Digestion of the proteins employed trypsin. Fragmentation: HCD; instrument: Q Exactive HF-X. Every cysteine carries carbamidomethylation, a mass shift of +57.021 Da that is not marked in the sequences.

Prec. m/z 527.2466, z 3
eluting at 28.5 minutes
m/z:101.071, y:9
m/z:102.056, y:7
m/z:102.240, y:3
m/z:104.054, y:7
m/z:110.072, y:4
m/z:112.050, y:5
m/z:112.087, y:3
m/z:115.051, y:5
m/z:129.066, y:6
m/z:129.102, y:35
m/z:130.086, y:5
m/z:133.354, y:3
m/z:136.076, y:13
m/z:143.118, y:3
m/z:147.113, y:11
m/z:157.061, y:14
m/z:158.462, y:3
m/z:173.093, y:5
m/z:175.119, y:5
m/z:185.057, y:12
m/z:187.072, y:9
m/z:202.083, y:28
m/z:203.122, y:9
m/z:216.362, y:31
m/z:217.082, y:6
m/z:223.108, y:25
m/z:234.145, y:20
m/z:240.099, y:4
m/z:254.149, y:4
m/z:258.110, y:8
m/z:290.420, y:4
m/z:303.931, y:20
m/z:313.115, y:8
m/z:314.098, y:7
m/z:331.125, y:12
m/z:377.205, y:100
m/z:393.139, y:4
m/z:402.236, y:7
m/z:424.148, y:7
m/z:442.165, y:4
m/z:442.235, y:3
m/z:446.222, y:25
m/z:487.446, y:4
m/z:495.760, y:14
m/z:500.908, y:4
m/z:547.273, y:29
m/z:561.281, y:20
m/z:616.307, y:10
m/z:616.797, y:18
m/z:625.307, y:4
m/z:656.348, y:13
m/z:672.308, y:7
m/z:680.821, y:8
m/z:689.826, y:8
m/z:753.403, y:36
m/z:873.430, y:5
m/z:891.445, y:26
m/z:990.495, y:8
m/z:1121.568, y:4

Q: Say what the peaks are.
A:
mz,ion
129.102,y1-H2O
547.273,y5
202.083,b2
891.445,y8
446.222,y8++
561.281,y10++
234.145,y2
616.797,y11-NH3++
495.760,y9++
331.125,b3
185.057,b2-NH3
147.113,y1
616.307,y11-H2O++
101.071,imm. Q
258.110,internal EQ
313.115,b3-H2O
689.826,y12++
680.821,y12-H2O++
314.098,b3-NH3
104.054,imm. M
102.056,imm. E
217.082,internal SE
173.093,y3-H2O++
130.086,y1-NH3
873.430,y8-H2O
625.307,y11++
240.099,internal EQ-H2O

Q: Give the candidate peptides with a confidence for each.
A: SNEQMVSEKPSESK (prob. 99%)